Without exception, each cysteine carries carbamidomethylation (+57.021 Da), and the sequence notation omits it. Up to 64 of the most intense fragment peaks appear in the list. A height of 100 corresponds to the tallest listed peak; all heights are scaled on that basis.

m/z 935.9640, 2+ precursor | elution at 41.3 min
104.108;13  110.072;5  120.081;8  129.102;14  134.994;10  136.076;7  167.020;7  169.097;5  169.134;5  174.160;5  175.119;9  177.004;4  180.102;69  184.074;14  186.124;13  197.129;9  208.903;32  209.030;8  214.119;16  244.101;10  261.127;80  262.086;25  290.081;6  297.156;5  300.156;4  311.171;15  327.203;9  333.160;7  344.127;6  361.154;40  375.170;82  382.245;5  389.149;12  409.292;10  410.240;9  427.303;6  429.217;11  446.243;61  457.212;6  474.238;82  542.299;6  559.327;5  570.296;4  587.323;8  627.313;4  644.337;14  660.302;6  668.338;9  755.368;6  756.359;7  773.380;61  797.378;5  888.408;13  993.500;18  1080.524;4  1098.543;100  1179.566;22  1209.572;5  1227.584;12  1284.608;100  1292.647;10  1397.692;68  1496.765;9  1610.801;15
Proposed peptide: IM[Oxidation]NVIGEPIDERGPIDS (99%)
PTMs: oxidation on M2
Precursor mass error: -0.4 ppm
Explained intensity: 69%
Bond coverage: 8 of 16
Precursor neutral mass: 1869.913 Da
Peptide ends: one end was not made by the enzyme
Stretches of unproven order: I1-M2, G6-E7, P8-I9, R12-S17
Ions assigned: {"int(NV-CO)": 186.124, "b2-CH4SO": 197.129, "int(NV)": 214.119, "b2": 261.127, "int(M[Oxidation]N)": 262.086, "int(IGE)": 300.156, "b3-CH4SO": 311.171, "int(NVI)": 327.203, "int(M[Oxidation]NV)": 361.154, "b3": 375.170, "b4-CH4SO": 410.240, "a4": 446.243, "b4-NH3": 457.212, "b4": 474.238, "a5": 559.327, "b5-NH3": 570.296, "b5": 587.323, "b6-NH3": 627.313, "int(PIDERG)": 668.338, "b7-NH3": 756.359, "b7": 773.380, "y8": 888.408, "b10": 1098.543, "b11": 1227.584, "y12": 1284.608, "y13": 1397.692, "y14": 1496.765, "y15": 1610.801}

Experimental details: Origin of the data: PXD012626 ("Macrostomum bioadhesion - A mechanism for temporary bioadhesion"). Sample source (organism): Macrostomum lignano. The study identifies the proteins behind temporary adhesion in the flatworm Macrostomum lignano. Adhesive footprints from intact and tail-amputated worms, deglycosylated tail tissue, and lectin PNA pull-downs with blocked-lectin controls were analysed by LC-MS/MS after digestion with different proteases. The sample: strain: DV1. Proteolytic enzyme: trypsin. Tandem mass spectra were obtained on Q Exactive by means of HCD fragmentation.